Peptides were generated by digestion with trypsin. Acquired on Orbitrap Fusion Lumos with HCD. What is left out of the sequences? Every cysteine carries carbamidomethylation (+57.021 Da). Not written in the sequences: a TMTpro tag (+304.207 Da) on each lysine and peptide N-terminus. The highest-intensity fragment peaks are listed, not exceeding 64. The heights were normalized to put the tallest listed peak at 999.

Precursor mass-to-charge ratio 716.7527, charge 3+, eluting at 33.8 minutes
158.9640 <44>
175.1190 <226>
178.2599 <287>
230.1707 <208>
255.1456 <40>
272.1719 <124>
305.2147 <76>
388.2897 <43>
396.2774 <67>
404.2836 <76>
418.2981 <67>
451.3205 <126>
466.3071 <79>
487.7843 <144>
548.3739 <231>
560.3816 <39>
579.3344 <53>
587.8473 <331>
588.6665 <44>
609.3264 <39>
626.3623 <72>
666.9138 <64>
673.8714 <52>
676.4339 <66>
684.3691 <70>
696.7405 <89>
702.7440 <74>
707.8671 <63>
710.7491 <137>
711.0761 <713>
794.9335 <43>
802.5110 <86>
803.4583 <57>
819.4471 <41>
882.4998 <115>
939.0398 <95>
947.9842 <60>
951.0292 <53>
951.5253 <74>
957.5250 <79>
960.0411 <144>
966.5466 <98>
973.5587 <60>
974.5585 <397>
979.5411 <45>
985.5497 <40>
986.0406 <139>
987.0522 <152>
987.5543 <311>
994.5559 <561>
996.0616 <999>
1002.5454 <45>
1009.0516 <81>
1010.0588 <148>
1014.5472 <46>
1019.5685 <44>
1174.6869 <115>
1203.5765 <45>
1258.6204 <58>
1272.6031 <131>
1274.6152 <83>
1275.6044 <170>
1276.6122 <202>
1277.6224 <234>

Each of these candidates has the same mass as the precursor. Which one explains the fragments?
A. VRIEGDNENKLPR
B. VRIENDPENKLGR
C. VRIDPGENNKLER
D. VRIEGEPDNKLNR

Which one? A, VRIEGDNENKLPR. b and y ions matched in the spectrum: 15 for A, 7 for B, 5 for C and 7 for D.

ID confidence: high
Assignments:
711.0761	p-NH3³⁺
974.5585	b6
587.8473	y7²⁺
175.1190	y1
487.7843	b6²⁺
710.7491	p-H2O³⁺
272.1719	y2
1174.6869	y7
882.4998	b10²⁺
939.0398	b11²⁺
802.5110	b4
957.5250	b6-NH3
466.3071	y5²⁺
305.2147	cleaved tag
404.2836	b1
579.3344	y7-NH3²⁺
673.8714	y9²⁺
794.9335	y11²⁺
255.1456	y2-NH3
560.3816	b2
609.3264	b8²⁺